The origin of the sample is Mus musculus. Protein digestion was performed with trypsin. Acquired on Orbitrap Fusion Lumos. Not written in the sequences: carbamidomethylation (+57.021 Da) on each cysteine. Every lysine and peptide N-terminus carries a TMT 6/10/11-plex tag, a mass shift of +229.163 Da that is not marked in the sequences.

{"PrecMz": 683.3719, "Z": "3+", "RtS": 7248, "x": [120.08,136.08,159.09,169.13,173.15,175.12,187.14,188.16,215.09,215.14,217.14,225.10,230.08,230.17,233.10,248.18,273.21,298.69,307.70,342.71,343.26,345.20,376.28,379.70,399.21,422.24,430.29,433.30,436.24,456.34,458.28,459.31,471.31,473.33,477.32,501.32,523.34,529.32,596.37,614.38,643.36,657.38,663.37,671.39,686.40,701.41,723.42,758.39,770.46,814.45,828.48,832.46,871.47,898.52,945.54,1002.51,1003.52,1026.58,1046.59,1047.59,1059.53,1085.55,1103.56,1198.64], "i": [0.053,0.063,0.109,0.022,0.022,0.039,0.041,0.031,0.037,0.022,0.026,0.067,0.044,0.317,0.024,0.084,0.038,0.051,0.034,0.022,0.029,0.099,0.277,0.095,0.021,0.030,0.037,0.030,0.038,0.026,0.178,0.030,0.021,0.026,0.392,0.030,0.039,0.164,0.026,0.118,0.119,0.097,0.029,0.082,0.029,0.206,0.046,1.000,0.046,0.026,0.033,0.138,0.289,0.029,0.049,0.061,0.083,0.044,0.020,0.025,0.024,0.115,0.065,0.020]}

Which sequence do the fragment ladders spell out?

Converting the precursor at m/z 683.3719 (3+) to neutral mass gives 2047.094 Da.

y series (read from the C-terminus; start 19.018, water plus a proton):
y1 376.28: +357.26 = K(+229.16)
y2 477.32: +101.04 = T
y3 614.38: +137.06 = H
y4 701.41: +87.03 = S
y5 832.46: +131.05 = M
y6 945.54: +113.08 = L/I
y7 1046.59: +101.05 = T
Mass difference, last y ion to MH+: 1001.51 = a stretch that the mass alone does not identify

From a start of one proton (1.007), the b ions read from the N-terminal end:
b1 345.20: +344.19 = D with the terminal +229.16
b2 458.28: +113.08 = L/I
b3 529.32: +71.04 = A
b4 643.36: +114.04 = N
b5 758.39: +115.03 = D
b6 871.47: +113.08 = L/I
b7 1002.51: +131.04 = M
b8 1103.56: +101.05 = T

So the match is DLANDIMTLMSHTK, and its mass works out to 2047.085 Da. The ladders do not distinguish L from I.

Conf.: 0.99
Fragment assignments: {"internal TL-CO": 187.14, "internal MT-H2O": 215.09, "internal TL": 215.14, "internal SH": 225.10, "internal ND": 230.08, "cleaved tag": 230.17, "internal MT": 233.10, "y3-H2O++": 298.69, "y3++": 307.70, "b1": 345.20, "y1": 376.28, "a2": 430.29, "b2": 458.28, "y2-H2O": 459.31, "y2": 477.32, "a3": 501.32, "b3": 529.32, "y3-H2O": 596.37, "y3": 614.38, "b4": 643.36, "y4": 701.41, "b5": 758.39, "y5-H2O": 814.45, "y5": 832.46, "b6": 871.47, "y6": 945.54, "b7": 1002.51, "y7": 1046.59, "y7 M+1": 1047.59, "b8-H2O": 1085.55, "b8": 1103.56, "b9-H2O": 1198.64}